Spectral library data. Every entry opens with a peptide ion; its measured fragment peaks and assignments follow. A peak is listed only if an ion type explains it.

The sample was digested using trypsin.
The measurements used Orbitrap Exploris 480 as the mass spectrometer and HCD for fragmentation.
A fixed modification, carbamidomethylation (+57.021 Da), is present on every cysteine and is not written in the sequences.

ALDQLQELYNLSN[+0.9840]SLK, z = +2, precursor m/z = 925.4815
1. 1422.748[22%] "y12"
2. 1309.663[36%] "y11"
3. 1292.638[29%] "y11-NH3"
4. 1291.656[8%] "y11-H2O"
5. 1181.605[39%] "y10"
6. 1163.594[100%] "y10-H2O"
7. 1052.565[34%] "y9"
8. 939.478[46%] "y8"
9. 798.402[8%] "b7"
10. 776.416[34%] "y7"
11. 759.387[6%] "y7-NH3"
12. 662.376[19%] "y6"
13. 549.288[38%] "y5"
14. 541.300[13%] "b5"
15. 531.274[6%] "y5-H2O"
16. 524.271[6%] "b5-NH3"
17. 513.307[6%] "a5"
18. 462.256[35%] "y4"
19. 428.214[28%] "b4"
20. 411.189[6%] "b4-NH3"
21. 391.197[6%] "int LYN"
22. 371.193[12%] "int LQE"
23. 357.178[23%] "int LDQ"
24. 353.182[7%] "int LQE-H2O"
25. 347.229[30%] "y3"
26. 300.156[21%] "b3"
27. 278.112[6%] "int YN"
28. 260.196[8%] "y2"
29. 258.109[13%] "int QE"
30. 244.093[43%] "int DQ"
31. 243.133[8%] "int EL"
32. 242.149[9%] "int QL"
33. 240.097[9%] "int QE-H2O"
34. 229.117[7%] "int LD"
35. 215.138[6%] "int EL-CO"
36. 201.123[5%] "int LS"
37. 185.129[38%] "b2"
38. 157.134[45%] "a2"
39. 147.113[19%] "y1"
40. 136.076[50%] "imm(Y)"
41. 130.086[9%] "y1-NH3"
42. 129.102[17%] "y1-H2O"
Est. probability: 99%

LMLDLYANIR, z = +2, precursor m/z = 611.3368
1. 1109.569[11%] "y9 isotope"
2. 1108.573[10%] "y9"
3. 977.540[77%] "y8"
4. 959.528[3%] "y8-H2O"
5. 864.455[62%] "y7"
6. 749.430[44%] "y6"
7. 636.346[48%] "y5"
8. 619.317[4%] "y5-NH3"
9. 462.237[2%] "int LYAN"
10. 456.259[3%] "y4-NH3"
11. 402.248[5%] "y3"
12. 360.159[9%] "int MLD"
13. 342.203[6%] "int LDL"
14. 288.203[3%] "y2"
15. 271.177[3%] "y2-NH3"
16. 245.132[39%] "b2"
17. 229.119[8%] "int LD"
18. 228.134[2%] "int NI"
19. 217.137[100%] "a2"
20. 201.124[6%] "int LD-CO"
21. 175.119[16%] "y1"
22. 158.092[2%] "y1-NH3"
23. 136.076[7%] "imm(Y)"
Est. probability: 99%

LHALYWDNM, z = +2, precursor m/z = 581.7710
1. 899.438[12%] "b7"
2. 784.415[15%] "b6"
3. 598.334[53%] "b5"
4. 570.342[22%] "a5"
5. 485.251[14%] "int HALY"
6. 465.173[4%] "int YWD"
7. 435.271[47%] "b4"
8. 362.105[5%] "y3-NH3"
9. 348.191[6%] "int ALY"
10. 322.188[100%] "b3"
11. 304.178[6%] "b3-H2O"
12. 302.113[9%] "int WD"
13. 264.104[6%] "y2"
14. 251.150[62%] "b2"
15. 247.074[14%] "y2-NH3"
16. 230.078[11%] "int DN"
17. 223.157[8%] "a2"
18. 209.104[11%] "int HA"
19. 202.083[5%] "int DN-CO"
20. 159.092[58%] "imm(W)"
21. 150.058[39%] "y1"
22. 136.076[49%] "imm(Y)"
Est. probability: 99%

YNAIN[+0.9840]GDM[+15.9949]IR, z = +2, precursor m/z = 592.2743
1. 1020.477[6%] "y9"
2. 956.478[7%] "y9-CH4SO"
3. 906.434[23%] "y8"
4. 888.423[2%] "y8-H2O"
5. 842.435[30%] "y8-CH4SO"
6. 835.398[27%] "y7"
7. 817.393[2%] "y7-H2O"
8. 771.399[31%] "y7-CH4SO"
9. 722.313[81%] "y6"
10. 705.289[5%] "y6-NH3"
11. 658.315[69%] "y6-CH4SO"
12. 607.286[18%] "y5"
13. 550.266[2%] "y4"
14. 543.289[16%] "y5-CH4SO"
15. 435.238[7%] "y3"
16. 371.240[9%] "y3-CH4SO"
17. 349.150[49%] "b3"
18. 332.123[5%] "b3-NH3"
19. 331.140[2%] "b3-H2O"
20. 321.156[1%] "a3"
21. 299.172[3%] "int NAI"
22. 288.203[4%] "y2"
23. 278.113[90%] "b2"
24. 271.175[2%] "y2-NH3"
25. 261.087[18%] "b2-NH3"
26. 250.118[10%] "a2"
27. 186.087[8%] "int NA"
28. 185.129[2%] "int AI"
29. 175.119[11%] "y1"
30. 158.092[8%] "y1-NH3"
31. 157.134[11%] "int AI-CO"
32. 136.076[100%] "imm(Y)"
Est. probability: 99%